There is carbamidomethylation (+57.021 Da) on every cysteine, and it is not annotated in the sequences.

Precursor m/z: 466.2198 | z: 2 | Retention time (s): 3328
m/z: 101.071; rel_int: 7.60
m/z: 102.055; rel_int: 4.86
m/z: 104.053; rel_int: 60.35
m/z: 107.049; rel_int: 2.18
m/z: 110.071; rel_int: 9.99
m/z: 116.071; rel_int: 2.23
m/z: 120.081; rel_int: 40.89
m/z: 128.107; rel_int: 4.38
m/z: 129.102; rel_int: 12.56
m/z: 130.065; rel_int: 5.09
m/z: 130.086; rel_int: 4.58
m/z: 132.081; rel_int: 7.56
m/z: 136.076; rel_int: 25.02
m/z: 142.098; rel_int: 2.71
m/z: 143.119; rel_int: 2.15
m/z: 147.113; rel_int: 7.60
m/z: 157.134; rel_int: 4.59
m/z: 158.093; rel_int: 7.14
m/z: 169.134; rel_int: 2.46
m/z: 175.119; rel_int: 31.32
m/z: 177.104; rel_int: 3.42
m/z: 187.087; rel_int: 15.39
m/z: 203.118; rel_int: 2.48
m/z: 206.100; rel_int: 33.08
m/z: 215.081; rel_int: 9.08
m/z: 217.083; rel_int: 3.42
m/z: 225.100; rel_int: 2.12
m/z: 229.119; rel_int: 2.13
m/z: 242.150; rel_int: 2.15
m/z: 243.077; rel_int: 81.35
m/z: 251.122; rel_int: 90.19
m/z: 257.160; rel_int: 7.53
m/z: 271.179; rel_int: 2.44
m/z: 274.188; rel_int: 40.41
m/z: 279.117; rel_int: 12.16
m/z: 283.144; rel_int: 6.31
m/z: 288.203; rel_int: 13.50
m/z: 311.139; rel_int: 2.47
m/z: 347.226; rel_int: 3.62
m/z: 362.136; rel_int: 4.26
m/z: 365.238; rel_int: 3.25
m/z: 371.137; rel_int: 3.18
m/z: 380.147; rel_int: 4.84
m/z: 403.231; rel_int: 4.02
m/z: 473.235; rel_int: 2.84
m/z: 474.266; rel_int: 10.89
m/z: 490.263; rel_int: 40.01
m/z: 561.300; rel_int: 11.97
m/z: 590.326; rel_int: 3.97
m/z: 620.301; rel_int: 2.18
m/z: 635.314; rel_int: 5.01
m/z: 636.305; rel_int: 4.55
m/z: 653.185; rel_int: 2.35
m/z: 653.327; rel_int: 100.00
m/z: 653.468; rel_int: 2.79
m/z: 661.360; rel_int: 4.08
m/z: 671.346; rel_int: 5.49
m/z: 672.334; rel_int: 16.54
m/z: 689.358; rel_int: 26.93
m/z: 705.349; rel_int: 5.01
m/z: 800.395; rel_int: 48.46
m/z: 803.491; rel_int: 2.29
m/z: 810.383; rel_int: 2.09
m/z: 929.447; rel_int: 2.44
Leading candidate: MFYSEVR
Estimated probability: 0.99
Molecular formula: C42H62N10O12S | Monoisotopic mass: 930.4269 Da | Share of listed intensity explained: 61% | Order not shown by the fragments: none
Peak labels: 102.06 -> imm. E, 104.05 -> imm. M, 120.08 -> imm. F, 136.08 -> imm. Y, 158.09 -> y1-NH3, 175.12 -> y1, 217.08 -> SE internal, 229.12 -> EV internal, 251.12 -> a2, 257.16 -> y2-NH3, 274.19 -> y2, 279.12 -> b2, 283.14 -> FY-CO internal, 311.14 -> FY internal, 362.14 -> YSE-H2O internal, 380.15 -> YSE internal, 403.23 -> y3, 473.24 -> y4-NH3, 490.26 -> y4, 635.31 -> y5-H2O, 636.31 -> y5-NH3, 653.33 -> y5, 800.40 -> y6

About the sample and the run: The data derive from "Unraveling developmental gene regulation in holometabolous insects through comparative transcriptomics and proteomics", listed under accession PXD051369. Source species: Bombyx mori. Conditions of this sample: material: whole animal; time: egg, freshly laid (white); stage: egg. Proteins were digested with trypsin. Note that the data were acquired on Orbitrap Exploris 480 with HCD fragmentation.